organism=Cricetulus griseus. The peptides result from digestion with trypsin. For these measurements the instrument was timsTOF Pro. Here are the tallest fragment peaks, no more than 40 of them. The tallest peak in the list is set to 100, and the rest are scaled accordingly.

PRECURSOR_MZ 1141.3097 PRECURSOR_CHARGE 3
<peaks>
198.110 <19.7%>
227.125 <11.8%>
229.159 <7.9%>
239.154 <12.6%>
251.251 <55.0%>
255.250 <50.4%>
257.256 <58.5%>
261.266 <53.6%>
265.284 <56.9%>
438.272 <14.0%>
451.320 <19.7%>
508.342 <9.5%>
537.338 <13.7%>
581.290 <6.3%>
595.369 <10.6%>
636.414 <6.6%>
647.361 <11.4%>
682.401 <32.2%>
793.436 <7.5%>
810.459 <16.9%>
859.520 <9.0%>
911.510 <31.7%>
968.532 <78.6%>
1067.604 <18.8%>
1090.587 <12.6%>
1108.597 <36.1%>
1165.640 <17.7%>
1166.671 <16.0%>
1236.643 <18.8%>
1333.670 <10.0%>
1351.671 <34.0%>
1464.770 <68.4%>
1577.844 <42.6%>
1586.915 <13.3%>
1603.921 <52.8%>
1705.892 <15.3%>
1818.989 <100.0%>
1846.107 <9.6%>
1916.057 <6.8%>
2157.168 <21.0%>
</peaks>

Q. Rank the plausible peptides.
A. [+304.2071]-QDVFNTVGADIIQLPQIVVVGTQSSGK[+304.2071]
Confidence: almost certain

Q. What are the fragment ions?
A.
m/z 451.320: y1 +K[+304.2071]
m/z 508.342: y2 +G
m/z 595.369: y3 +S
m/z 682.401: y4 +S
m/z 810.459: y5 +Q
m/z 911.510: y6 +T
m/z 968.532: y7 +G
m/z 1067.604: y8 +V
m/z 1166.671: y9 +V
m/z 1603.921: y13
m/z 647.361: b3 +[+304.2071]-QDV
m/z 1108.597: b7
m/z 1165.640: b8 +G
m/z 1236.643: b9 +A
m/z 1351.671: b10 +D
m/z 1464.770: b11 +I
m/z 1577.844: b12 +I
m/z 1705.892: b13 +Q
m/z 1818.989: b14 +L
m/z 1916.057: b15 +P
m/z 2157.168: b17 +QI
m/z 793.436: y5-NH3
m/z 1586.915: y13-NH3
m/z 1090.587: b7-H2O
m/z 1333.670: b10-H2O
m/z 438.272: internal-PQIV
m/z 537.338: internal-PQIVV

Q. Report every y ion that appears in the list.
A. y1, y2, y3, y4, y5, y6, y7, y8, y9 and y13.

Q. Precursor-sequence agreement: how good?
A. The error is -1.2 ppm, given a calculated m/z of 1141.3111.

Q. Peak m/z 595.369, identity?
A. You are looking at y3 at m/z 595.369, which corresponds to the last 3 residues (SGK), charge 1+.

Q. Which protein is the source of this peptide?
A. Dynamin-1-like protein (Dnm1l, A0A8C2QMP3), residues 12 to 38.